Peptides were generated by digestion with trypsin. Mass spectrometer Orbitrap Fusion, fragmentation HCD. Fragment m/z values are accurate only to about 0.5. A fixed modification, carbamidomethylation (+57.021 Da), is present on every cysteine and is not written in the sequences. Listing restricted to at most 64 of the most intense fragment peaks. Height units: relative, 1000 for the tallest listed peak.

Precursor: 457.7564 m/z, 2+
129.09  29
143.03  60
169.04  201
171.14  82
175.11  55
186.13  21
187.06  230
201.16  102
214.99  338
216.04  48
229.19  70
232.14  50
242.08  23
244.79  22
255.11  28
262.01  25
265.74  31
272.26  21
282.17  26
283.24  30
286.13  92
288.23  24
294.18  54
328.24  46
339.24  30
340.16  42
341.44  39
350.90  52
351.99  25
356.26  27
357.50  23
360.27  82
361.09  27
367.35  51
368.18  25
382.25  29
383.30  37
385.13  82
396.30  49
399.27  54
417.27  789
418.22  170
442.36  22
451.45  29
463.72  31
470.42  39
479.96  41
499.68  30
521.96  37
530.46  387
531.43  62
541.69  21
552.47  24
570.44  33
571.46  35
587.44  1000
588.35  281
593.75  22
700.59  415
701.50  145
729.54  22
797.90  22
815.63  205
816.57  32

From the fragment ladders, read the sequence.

Converting the precursor at m/z 457.7564 (2+) to neutral mass gives 913.498 Da.

y ladder as read from the C-terminus, with water plus a proton (19.018) as the base:
y1 175.11: +156.09 = R
y2 232.14: +57.03 = G
y3 360.27: +128.13 = K/Q
y4 417.27: +57.00 = G
y5 530.46: +113.19 = L/I
y6 587.44: +56.98 = G
y7 700.59: +113.15 = L/I
y8 815.63: +115.04 = D
From the final y ion to the full peptide (MH+): 98.88 = V

b series, N-terminal end first, starting from the mass of a proton (1.007):
b2 214.99: +213.98 = a gap that may be D + V, or L/I + T (this step gives no order)
b3 328.24: +113.25 = L/I
b4 385.13: +56.89 = G

Assigned peptide VDLGLGQGR, theoretical mass 913.498 Da. Telling L from I or K from Q takes more than these masses.

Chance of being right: 99%
Interpreted peaks:
y6	587.44
y4	417.27
y7	700.59
y5	530.46
b2	214.99
y6 M+1	588.35
a2	187.06
y8	815.63
y4 M+1	418.22
y7 M+1	701.50
b4	385.13
y3	360.27
y5 M+1	531.43
y1	175.11
b4-18	367.35
y2	232.14
b3	328.24
y6-17	570.44
y8 M+1	816.57
y3 M+1	361.09